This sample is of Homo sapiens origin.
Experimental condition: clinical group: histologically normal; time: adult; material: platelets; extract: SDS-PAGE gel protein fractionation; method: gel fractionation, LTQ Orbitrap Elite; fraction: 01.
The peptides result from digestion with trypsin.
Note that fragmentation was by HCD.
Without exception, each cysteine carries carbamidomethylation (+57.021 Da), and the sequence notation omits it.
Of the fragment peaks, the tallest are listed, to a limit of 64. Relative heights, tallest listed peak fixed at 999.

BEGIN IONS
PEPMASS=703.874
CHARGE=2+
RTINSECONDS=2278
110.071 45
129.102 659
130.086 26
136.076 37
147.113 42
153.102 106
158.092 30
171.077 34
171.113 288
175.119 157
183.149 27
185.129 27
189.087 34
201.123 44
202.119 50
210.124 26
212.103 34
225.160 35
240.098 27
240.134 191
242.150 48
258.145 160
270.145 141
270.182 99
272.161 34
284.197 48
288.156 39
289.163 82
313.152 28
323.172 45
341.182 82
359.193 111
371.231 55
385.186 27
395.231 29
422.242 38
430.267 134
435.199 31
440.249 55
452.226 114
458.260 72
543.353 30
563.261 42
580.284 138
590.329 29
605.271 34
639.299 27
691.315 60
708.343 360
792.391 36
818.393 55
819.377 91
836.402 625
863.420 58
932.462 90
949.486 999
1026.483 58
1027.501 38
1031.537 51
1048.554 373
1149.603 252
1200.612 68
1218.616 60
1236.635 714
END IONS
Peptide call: (ac)-KSTVLQQQYNR
Confidence: 0.99
Modifications: acetylation on the N-terminus
Theoretical neutral mass: 1405.7314 Da
Intensity explained: 75%
Bonds covered: 10 of 10
From protein: Talin-1 (TLN1, Q9Y490)
Protein's organism: Homo sapiens
Observed mass: 1405.733 Da
Peak annotations:
m/z 175.119: y1
m/z 289.163: y2
m/z 452.226: y3
m/z 580.284: y4
m/z 708.343: y5
m/z 836.402: y6
m/z 949.486: y7
m/z 1048.554: y8
m/z 1149.603: y9
m/z 1236.635: y10
m/z 171.113: b1
m/z 258.145: b2
m/z 359.193: b3
m/z 458.260: b4
m/z 158.092: y1-NH3
m/z 435.199: y3-NH3
m/z 563.261: y4-NH3
m/z 691.315: y5-NH3
m/z 819.377: y6-NH3
m/z 932.462: y7-NH3
m/z 1031.537: y8-NH3
m/z 1218.616: y10-H2O
m/z 240.134: b2-H2O
m/z 341.182: b3-H2O
m/z 440.249: b4-H2O
m/z 430.267: a4
m/z 171.077: ST-H2O internal
m/z 189.087: ST internal
m/z 201.123: TV internal
m/z 242.150: LQ internal
m/z 270.145: STV-H2O internal
m/z 288.156: STV internal
m/z 385.186: QQQ internal
m/z 136.076: immonium Y